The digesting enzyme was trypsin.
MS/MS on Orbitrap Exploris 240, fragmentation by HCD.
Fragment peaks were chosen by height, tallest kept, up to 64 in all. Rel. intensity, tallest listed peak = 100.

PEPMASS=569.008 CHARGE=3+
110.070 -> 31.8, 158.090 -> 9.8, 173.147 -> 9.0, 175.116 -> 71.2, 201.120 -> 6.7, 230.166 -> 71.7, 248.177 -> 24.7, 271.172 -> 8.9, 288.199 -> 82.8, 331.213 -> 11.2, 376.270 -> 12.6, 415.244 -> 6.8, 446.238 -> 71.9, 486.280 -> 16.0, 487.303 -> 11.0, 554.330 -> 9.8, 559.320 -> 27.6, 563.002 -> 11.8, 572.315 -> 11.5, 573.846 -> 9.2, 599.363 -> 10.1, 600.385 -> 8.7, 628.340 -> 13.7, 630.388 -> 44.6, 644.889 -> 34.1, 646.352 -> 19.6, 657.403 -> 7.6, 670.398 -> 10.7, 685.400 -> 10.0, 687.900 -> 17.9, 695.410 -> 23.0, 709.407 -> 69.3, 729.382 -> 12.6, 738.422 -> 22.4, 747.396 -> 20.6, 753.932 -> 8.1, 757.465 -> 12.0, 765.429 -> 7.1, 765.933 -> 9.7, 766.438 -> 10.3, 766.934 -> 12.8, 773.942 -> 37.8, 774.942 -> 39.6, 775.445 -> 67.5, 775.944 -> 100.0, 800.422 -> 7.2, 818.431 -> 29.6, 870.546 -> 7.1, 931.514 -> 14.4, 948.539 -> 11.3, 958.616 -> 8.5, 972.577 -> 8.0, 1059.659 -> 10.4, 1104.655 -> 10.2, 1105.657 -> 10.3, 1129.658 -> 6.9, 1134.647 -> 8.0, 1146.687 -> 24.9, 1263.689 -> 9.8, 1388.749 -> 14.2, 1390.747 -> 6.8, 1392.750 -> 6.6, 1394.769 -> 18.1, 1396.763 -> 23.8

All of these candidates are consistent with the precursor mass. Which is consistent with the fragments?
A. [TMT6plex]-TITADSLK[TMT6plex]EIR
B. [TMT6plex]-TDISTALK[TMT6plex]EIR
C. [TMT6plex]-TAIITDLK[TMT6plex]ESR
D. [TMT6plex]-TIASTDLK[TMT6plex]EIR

B, namely [TMT6plex]-TDISTALK[TMT6plex]EIR.

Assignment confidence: confident, 99%
Marked peaks: 158.090 [y1-NH3]; 175.116 [y1]; 201.120 [int. IS]; 230.166 [tag ion]; 271.172 [y2-NH3]; 288.199 [y2]; 331.213 [b1]; 446.238 [b2]; 487.303 [int. K[TMT6plex]E]; 559.320 [b3]; 563.002 [prec-H2O³⁺]; 573.846 [y8²⁺]; 600.385 [int. LK[TMT6plex]E]; 628.340 [b4-H2O]; 630.388 [y9²⁺]; 644.889 [b8²⁺]; 646.352 [b4]; 687.900 [y10²⁺]; 709.407 [b9²⁺]; 729.382 [b5-H2O]; 747.396 [b5]; 757.465 [y4-NH3]; 800.422 [b6-H2O]; 818.431 [b6]; 870.546 [y5-NH3]; 931.514 [b7]; 958.616 [y6]; 1059.659 [y7]; 1129.658 [y8-NH3]; 1146.687 [y8]